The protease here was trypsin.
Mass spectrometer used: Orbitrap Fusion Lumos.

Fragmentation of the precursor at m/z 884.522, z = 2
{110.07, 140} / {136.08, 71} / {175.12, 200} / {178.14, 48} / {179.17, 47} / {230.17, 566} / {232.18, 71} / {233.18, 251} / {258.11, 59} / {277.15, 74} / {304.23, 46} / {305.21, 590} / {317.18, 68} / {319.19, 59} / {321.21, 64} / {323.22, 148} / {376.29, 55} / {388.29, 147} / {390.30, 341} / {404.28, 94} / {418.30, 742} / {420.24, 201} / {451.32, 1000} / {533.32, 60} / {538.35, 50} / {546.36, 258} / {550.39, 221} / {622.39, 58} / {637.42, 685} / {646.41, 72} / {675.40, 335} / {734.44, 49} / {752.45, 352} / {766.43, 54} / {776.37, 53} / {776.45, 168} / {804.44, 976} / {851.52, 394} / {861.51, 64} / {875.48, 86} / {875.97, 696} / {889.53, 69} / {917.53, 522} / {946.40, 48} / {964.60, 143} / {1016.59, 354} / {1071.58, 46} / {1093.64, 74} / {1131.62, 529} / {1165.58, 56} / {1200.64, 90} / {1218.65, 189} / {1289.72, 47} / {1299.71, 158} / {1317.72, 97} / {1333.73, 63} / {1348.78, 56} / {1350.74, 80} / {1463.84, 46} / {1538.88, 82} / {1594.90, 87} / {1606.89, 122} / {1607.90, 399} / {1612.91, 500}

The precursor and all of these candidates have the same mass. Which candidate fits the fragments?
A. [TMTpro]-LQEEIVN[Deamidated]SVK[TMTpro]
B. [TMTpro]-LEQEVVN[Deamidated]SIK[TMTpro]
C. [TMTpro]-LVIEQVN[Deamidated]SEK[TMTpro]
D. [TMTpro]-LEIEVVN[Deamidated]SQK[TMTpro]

Chosen: A ([TMTpro]-LQEEIVN[Deamidated]SVK[TMTpro]).

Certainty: very high, 99%
Assigned peaks:
- 451.32: y1
- 550.39: y2
- 637.42: y3
- 752.45: y4
- 851.52: y5
- 964.60: y6
- 1093.64: y7
- 1350.74: y9
- 418.30: b1
- 546.36: b2
- 675.40: b3
- 804.44: b4
- 917.53: b5
- 1016.59: b6
- 1131.62: b7
- 1218.65: b8
- 1317.72: b9
- 734.44: y4-H2O
- 1200.64: b8-H2O
- 1299.71: b9-H2O
- 390.30: a1
- 776.45: a4
- 889.53: a5
- 1289.72: a9
- 258.11: int. QE
- 305.21: intact tag